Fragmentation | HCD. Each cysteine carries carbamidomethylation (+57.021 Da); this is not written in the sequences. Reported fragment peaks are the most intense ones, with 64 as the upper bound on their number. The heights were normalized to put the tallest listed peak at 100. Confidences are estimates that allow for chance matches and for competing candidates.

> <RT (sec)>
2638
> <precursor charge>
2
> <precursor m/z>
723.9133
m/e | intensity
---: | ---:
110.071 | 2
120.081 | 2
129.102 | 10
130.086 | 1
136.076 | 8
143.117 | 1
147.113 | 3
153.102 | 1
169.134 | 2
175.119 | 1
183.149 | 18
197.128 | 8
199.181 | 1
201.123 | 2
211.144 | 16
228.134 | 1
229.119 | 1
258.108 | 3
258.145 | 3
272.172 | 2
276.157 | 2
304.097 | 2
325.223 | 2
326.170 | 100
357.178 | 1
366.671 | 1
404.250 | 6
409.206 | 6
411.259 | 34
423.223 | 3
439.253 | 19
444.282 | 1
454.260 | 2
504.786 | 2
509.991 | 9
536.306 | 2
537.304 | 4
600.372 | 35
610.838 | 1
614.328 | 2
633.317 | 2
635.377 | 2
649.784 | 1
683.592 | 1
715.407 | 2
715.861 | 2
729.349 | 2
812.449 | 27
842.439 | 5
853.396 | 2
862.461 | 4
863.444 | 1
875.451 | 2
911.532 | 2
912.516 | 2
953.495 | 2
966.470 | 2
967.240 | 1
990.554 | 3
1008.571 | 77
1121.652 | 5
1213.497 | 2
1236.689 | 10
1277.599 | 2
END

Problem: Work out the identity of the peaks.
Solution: 147.113 -> y1, 276.157 -> y2, 404.250 -> y3, 600.372 -> y5, 715.407 -> y6, 812.449 -> y7, 911.532 -> y8, 1008.571 -> y9, 504.786 -> y9 2+, 1121.652 -> y10, 1236.689 -> y11, 211.144 -> b2, 326.170 -> b3, 439.253 -> b4, 536.306 -> b5, 635.377 -> b6, 129.102 -> y1-H2O, 130.086 -> y1-NH3, 258.145 -> y2-H2O, 990.554 -> y9-H2O, 183.149 -> a2, 411.259 -> a4, 169.134 -> internal-PV-CO, 197.128 -> internal-PV, 201.123 -> internal-LD-CO, 229.119 -> internal-LD, 325.223 -> internal-PVK, 409.206 -> internal-PVPD, 537.304 -> internal-PDPVK

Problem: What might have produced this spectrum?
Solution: PLDIPVPDPVKEK
Certainty: confident, 99%

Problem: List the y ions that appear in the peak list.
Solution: y1, y2, y3, y5, y6, y7, y8, y9, y10 and y11.

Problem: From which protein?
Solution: Proteasome activator complex subunit 1 (PSME1, Q06323), residues 60 to 72.

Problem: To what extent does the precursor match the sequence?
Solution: Computed m/z 723.9138, giving -0.6 ppm error.

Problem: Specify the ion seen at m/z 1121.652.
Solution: That peak, m/z 1121.652, is y10: the last 10 residues (IPVPDPVKEK), charge 1+.